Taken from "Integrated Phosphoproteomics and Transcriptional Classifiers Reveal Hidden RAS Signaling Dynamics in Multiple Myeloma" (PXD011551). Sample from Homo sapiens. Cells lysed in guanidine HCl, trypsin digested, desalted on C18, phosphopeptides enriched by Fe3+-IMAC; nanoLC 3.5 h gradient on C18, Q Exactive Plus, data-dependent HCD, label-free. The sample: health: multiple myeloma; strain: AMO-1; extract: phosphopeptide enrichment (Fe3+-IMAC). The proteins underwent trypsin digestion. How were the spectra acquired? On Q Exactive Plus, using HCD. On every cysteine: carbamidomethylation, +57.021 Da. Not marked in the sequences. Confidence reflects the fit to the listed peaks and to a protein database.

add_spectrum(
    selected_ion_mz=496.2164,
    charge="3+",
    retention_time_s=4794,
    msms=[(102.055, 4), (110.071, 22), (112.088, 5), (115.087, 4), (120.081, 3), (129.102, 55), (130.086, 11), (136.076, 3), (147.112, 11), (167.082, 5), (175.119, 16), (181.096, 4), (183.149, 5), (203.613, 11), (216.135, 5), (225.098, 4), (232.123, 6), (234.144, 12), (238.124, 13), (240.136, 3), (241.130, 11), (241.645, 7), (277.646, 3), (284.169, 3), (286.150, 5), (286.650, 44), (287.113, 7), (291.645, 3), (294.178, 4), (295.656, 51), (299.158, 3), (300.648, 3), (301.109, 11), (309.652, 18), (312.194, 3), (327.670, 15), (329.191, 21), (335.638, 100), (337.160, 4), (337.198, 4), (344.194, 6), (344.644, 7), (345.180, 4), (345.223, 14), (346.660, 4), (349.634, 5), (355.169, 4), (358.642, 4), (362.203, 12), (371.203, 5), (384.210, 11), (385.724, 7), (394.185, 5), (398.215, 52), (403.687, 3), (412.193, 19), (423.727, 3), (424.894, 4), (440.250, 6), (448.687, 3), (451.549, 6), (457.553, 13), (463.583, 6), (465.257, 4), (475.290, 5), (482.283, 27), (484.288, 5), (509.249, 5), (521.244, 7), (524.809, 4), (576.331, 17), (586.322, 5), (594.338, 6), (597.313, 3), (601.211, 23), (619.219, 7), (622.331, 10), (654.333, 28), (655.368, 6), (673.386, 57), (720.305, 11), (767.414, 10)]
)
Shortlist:
#1 ERS[+79.9663]PS[+79.9663]PPTIQSK (very high, 99%)
Modifications: phosphorylation on S3 and phosphorylation on S5 | Chemical formula: C56H97N17O26P2 | Theoretical neutral mass: 1485.6266 Da | Bond coverage: 8 of 11 | Order not shown by the fragments: E1-R2, S3-S5
Peak identities:
| m/z | ion |
|---|---|
| 673.386 | y6 |
| 129.102 | y1-H2O |
| 576.331 | y5 |
| 362.203 | y3 |
| 234.144 | y2 |
| 130.086 | y1-NH3 |
| 147.112 | y1 |
| 619.219 | b5-H3PO4 |
| 385.724 | y7 2+ |
| 344.194 | y3-H2O |
| 286.150 | b2 |
| 216.135 | y2-H2O |
| 475.290 | y4 |
| 112.088 | R-NH3 immonium |
| 358.642 | b6-H3PO4 2+ |
| 337.198 | y6 2+ |
| 355.169 | b3-H3PO4 |
| 345.180 | y3-NH3 |
| 102.055 | a1 |